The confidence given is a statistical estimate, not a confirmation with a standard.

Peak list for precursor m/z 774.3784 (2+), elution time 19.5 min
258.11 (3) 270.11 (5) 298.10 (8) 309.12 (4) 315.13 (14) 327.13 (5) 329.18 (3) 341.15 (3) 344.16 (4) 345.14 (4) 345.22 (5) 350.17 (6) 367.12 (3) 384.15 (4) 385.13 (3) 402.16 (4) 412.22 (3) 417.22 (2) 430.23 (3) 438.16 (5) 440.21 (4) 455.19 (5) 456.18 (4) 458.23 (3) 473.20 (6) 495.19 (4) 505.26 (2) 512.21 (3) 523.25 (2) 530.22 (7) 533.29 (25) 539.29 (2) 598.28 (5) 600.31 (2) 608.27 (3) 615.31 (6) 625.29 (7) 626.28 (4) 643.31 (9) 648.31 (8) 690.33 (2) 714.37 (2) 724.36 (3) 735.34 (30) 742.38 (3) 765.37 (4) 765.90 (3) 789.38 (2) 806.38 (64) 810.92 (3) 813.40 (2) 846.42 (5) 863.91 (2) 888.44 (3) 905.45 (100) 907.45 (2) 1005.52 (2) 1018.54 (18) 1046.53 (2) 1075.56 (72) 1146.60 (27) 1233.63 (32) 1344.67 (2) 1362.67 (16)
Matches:
1. GQESAGIVASDGMGLR 99%
Mods: none
Elemental formula: C62H106N20O24S
Calculated mass: 1546.7410 Da
Matched intensity: 84%
Bonds covered: 11 of 15
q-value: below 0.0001
From protein: Amidophosphoribosyltransferase (purF, A0A7Y4MUX9)
Protein positions: 44-59
Neutral mass: 1546.742 Da
Peak identities: {"y3": 345.22, "y5": 533.29, "y6": 648.31, "y7": 735.34, "y8": 806.38, "y9": 905.45, "y10": 1018.54, "y11": 1075.56, "y12": 1146.60, "y13": 1233.63, "y14": 1362.67, "b3": 315.13, "b4": 402.16, "b5": 473.20, "b6": 530.22, "b7": 643.31, "b8": 742.38, "b9": 813.40, "y14-H2O": 1344.67, "b3-NH3": 298.10, "b4-H2O": 384.15, "b4-NH3": 385.13, "b5-H2O": 455.19, "b5-NH3": 456.18, "b6-H2O": 512.21, "b7-H2O": 625.29, "b7-NH3": 626.28, "b8-H2O": 724.36, "a7": 615.31, "parent-H2O 2+": 765.37, "QE internal": 258.11, "QES-H2O internal": 327.13, "SAGI internal": 329.18, "QES internal": 345.14}

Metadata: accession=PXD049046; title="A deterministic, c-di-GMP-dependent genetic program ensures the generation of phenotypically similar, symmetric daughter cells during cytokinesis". Source organism: Myxococcus xanthus. Sample details: material: cells; treatment: biotin 100 µM and cephalexin 35 µg/ml; time: 4 h; medium: 1% CTT liquid medium; extract: streptavidin enrichment of biotinylated proteins, on-bead tryptic digest. Protease for the digest: trypsin. MS2 spectra: HCD, acquired on Orbitrap Exploris 480.